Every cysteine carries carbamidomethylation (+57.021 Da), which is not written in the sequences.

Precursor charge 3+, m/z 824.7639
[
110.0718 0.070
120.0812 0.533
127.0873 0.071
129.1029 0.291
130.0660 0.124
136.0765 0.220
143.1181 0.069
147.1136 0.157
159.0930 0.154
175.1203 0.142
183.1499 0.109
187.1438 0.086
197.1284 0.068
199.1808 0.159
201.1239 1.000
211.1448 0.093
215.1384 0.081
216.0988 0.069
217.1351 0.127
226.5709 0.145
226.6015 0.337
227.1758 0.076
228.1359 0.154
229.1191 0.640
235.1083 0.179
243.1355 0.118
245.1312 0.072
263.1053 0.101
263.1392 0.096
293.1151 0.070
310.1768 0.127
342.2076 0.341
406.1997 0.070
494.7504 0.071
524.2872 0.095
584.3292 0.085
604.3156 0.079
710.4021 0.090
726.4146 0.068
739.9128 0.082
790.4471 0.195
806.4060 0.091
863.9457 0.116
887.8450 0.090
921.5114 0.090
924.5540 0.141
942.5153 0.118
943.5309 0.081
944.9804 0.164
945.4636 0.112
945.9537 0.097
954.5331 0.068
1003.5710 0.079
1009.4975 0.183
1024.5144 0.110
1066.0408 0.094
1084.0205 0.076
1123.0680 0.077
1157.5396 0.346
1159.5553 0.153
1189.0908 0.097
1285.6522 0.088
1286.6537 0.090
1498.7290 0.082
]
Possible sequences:
1) DILLEYVQNVKPEFMEMFVK | high
Mods: none
Monoisotopic mass: 2471.2480 Da
Precursor error: +8.8 ppm
Bond coverage: 10 of 19
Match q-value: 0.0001
Observed mass: 2471.270 Da
Stretches of unproven order: D1-I2, Y6-Q8, N9-V10, P12-E16, F18-V19
Ions assigned:
| m/z | ion |
|---|---|
| 147.1136 | y_1 |
| 197.1284 | y_3²⁺ |
| 524.2872 | y_4 |
| 1157.5396 | y_9 |
| 1285.6522 | y_10 |
| 1498.7290 | y_12 |
| 944.9804 | y_15²⁺ |
| 1009.4975 | y_16²⁺ |
| 1066.0408 | y_17²⁺ |
| 229.1191 | b_2 |
| 342.2076 | b_3 |
| 584.3292 | b_5 |
| 129.1029 | y_1-H2O |
| 201.1239 | a_2 |
| 199.1808 | internal-IL-CO |
| 215.1384 | internal-LE-CO |
| 227.1758 | internal-IL |
| 228.1359 | internal-VQ |
| 243.1355 | internal-LE |
| 263.1392 | internal-YV |
| 293.1151 | internal-EY |
| 406.1997 | internal-LEY |
| 120.0812 | immonium F |
| 136.0765 | immonium Y |
| 1286.6537 | y_10 iso1 |

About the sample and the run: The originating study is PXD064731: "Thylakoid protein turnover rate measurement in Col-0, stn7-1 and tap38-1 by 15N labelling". organism=Arabidopsis thaliana. Recorded for this sample: strain: Col-0; genotype: wild type; treatment: 15N metabolic labelling. The peptides come from proteins digested with trypsin. Spectra were acquired by HCD fragmentation; the instrument was Orbitrap Exploris 240.